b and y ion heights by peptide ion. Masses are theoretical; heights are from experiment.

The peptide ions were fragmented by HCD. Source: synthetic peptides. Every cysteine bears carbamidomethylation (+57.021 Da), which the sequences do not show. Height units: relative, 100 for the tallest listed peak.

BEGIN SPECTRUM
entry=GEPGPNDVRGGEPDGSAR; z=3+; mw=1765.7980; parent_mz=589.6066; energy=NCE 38
175.119=9% = y1
187.071=9% = b2
301.648=11% = y6++
390.210=49% = y4
490.233=4% = b10++
501.242=5% = y10++
505.237=7% = y5
550.776=74% = y11++
602.289=22% = y6
608.289=10% = y12++
665.311=17% = y13++
713.837=37% = y14++
731.332=1% = y7
742.348=100% = y15++
790.874=41% = y16++
845.375=9% = y9
979.459=5% = b10
END SPECTRUM

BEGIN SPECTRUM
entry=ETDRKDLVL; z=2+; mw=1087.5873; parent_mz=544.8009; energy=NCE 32
132.102=22% = y1
231.098=32% = b2
231.170=32% = y2
346.124=7% = b3
372.242=4% = y6++
373.177=51% = b6++
429.719=70% = b7++
479.254=83% = b8++
502.226=6% = b4
630.321=16% = b5
743.477=5% = y6
745.348=100% = b6
858.432=83% = b7
957.500=22% = b8
END SPECTRUM

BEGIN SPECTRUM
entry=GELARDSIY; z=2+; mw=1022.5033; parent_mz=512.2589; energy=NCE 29
182.081=100% = y1
187.071=25% = b2
295.165=4% = y2
300.155=5% = b3
365.180=4% = b7++
527.294=3% = b5
653.325=10% = y5
724.362=34% = y6
729.353=50% = b7
837.446=42% = y7
842.437=94% = b8
END SPECTRUM

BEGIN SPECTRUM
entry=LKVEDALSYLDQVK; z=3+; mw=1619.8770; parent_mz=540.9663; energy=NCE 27
147.113=8% = y1
242.186=8% = b2
246.181=6% = y2
301.679=10% = y5++
328.684=7% = b6++
341.255=2% = b3
374.240=9% = y3
383.211=25% = y6++
385.226=5% = b7++
426.727=15% = y7++
428.742=12% = b8++
470.297=5% = b4
483.269=3% = y8++
489.267=70% = y4
510.274=3% = b9++
585.324=8% = b5
602.351=100% = y5
656.361=66% = b6
754.404=1% = y13++
765.414=45% = y6
769.445=25% = b7
852.446=68% = y7
856.477=17% = b8
965.530=2% = y8
1019.541=8% = b9
END SPECTRUM